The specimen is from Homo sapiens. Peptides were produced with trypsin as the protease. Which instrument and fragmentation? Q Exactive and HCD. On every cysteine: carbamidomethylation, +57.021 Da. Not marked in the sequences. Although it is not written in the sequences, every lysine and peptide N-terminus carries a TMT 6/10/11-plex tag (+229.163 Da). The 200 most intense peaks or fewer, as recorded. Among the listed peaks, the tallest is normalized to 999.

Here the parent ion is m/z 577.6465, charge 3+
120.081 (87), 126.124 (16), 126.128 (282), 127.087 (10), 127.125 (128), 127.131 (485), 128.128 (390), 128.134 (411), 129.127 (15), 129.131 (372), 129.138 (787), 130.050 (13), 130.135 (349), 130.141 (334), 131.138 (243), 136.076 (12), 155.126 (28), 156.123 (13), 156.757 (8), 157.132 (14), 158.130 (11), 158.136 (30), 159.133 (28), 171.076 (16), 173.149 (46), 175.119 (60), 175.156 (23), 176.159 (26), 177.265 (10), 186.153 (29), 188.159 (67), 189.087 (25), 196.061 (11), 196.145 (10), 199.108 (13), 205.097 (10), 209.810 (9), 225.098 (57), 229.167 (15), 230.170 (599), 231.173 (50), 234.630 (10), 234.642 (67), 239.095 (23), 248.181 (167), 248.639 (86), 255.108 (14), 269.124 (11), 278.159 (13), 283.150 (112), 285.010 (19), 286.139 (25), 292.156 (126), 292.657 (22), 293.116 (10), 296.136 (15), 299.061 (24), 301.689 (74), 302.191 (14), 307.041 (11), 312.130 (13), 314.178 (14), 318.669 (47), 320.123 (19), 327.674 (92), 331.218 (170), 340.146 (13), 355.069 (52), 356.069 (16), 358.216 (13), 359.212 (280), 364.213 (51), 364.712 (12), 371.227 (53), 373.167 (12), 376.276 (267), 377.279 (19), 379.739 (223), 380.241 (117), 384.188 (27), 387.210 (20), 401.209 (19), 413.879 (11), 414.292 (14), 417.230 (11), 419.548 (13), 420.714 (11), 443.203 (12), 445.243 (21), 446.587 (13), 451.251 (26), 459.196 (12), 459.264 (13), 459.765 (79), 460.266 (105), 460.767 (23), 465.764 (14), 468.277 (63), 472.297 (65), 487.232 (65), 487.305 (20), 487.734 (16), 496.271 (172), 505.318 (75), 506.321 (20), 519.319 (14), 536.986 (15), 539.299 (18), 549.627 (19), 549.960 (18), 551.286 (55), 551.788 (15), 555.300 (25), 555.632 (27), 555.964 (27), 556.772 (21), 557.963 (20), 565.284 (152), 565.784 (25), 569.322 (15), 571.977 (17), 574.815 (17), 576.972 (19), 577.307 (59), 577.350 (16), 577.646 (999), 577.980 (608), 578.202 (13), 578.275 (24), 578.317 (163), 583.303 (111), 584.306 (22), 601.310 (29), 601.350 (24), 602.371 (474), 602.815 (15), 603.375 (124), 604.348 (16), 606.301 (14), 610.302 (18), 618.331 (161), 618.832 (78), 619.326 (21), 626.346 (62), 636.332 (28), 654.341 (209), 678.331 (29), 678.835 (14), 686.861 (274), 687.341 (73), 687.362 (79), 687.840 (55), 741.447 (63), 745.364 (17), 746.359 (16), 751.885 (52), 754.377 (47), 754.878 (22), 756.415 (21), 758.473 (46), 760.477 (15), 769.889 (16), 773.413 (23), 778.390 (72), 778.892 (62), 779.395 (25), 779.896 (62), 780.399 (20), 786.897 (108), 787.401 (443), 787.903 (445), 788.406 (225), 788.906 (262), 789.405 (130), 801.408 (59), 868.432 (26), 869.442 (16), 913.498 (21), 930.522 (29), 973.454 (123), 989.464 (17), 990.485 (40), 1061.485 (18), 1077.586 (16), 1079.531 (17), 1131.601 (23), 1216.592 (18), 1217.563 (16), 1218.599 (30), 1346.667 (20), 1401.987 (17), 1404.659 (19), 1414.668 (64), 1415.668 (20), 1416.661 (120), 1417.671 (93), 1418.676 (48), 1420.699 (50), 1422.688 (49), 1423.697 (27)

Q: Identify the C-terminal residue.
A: K, lysine.

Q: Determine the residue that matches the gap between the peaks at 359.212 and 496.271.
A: Here the gap is 137.059, a match for histidine (H) with its residue mass of 137.059.

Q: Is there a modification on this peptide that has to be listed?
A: No, none to report.

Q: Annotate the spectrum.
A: Imm-F at 120.081, tag reporter at 126.124, tag reporter at 126.128, tag reporter at 127.125, tag reporter at 127.131, tag reporter at 128.128, tag reporter at 128.134, tag reporter at 129.127, tag reporter at 129.131, tag reporter at 129.138, tag reporter at 130.135, tag reporter at 130.141, tag reporter at 131.138, int FG at 205.097, int HS at 225.098, cleaved tag at 230.170, cleaved tag M+1 at 231.173, b2^2+ at 248.639, b3-18^2+ at 283.150, b3^2+ at 292.156, b3^2+ M+1 at 292.657, int HSA at 296.136, y3^2+ at 301.689, y3^2+ M+1 at 302.191, b4-18^2+ at 318.669, int FGD at 320.123, b4^2+ at 327.674, a1 at 331.218, b1 at 359.212, y4-17^2+ at 371.227, y1 at 376.276, y1 M+1 at 377.279, y4^2+ at 379.739, y4^2+ M+1 at 380.241, b5^2+ at 401.209, b6-18^2+ at 420.714, int HSAF at 443.203, y6^2+ at 465.764, a2 at 468.277, b7^2+ at 487.232, y2-18 at 487.305, b7^2+ M+1 at 487.734, b2 at 496.271, y2 at 505.318, y2 M+1 at 506.321, y7^2+ at 539.299, b8-17^2+ at 556.772, b8^2+ at 565.284, b8^2+ M+1 at 565.784, y8^2+ at 574.815, prec^3+ at 577.646, prec^3+ M+1 at 577.980, prec^3+ M+2 at 578.317, b3 at 583.303, b3 M+1 at 584.306, y3 at 602.371, y3 M+1 at 603.375, y9^2+ at 618.331, y9^2+ M+1 at 618.832, a4 at 626.346, b4-18 at 636.332, b4 at 654.341, b10^2+ at 678.331, b10^2+ M+1 at 678.835, y10^2+ at 686.861, y10^2+ M+1 at 687.362, y4-17 at 741.447, y4 at 758.473, a5 at 773.413, b5 at 801.408, y6-17 at 913.498, y6 at 930.522, b7 at 973.454, y7 at 1077.586, y8-17 at 1131.601

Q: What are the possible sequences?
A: EHSAFGDRPEK (0.99)